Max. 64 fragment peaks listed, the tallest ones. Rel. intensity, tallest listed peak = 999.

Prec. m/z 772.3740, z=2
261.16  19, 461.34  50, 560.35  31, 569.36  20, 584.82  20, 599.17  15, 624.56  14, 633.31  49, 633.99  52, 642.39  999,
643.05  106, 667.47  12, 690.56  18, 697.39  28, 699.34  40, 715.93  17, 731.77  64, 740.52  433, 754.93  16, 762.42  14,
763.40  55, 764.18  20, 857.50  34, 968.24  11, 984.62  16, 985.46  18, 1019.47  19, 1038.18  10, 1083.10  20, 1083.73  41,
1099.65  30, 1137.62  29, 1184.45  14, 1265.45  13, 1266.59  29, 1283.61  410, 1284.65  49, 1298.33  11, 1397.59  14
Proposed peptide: LM[Oxidation]PSNQC[Carbamidomethyl]HVTNVK
P(correct): 0.99
Alternative assignments: nothing close
Molecular formula: C63H106N20O21S2
Bonds covered: 7 of 12
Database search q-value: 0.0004
Protein: Propanediol dehydratase large subunit (pduC, A0A1F2PG46)
Residues: 136-148
Neutral mass: 1542.733 Da
Matched peaks: b(2) = 261.16; y(4) = 461.34; y(5) = 560.35; y(11)-H2O²⁺ = 633.31; y(11)²⁺ = 642.39; y(6) = 697.39; b(12)²⁺ = 699.34; precursor-H2O²⁺ = 763.40; y(7) = 857.50; y(9) = 1099.65; y(11)-NH3 = 1266.59; y(11) = 1283.61; y(11)+i = 1284.65

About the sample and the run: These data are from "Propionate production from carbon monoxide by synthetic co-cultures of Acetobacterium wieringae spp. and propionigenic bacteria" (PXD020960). The study covers Acetobacterium wieringae and Anaerotignum neopropionicum DSM 3847. The sample: strain: Acetobacterium wieringae strain JM + Anaerotignum neopropionicum DSM 3847; material: cell pellet; treatment: carbon monoxide with 20 mM acetate; medium: basal medium with 1 mM formate, 0.1 g/L yeast extract, 20 mM acetate, CO/N2/CO2 (50:30:20) headspace; time: day 4; extract: SDS lysate, in-gel trypsin digest; fraction: gel slice 2. Proteins were digested with trypsin. Acquisition: CID on LTQ Orbitrap. Fragment tolerance: 0.5 m/z.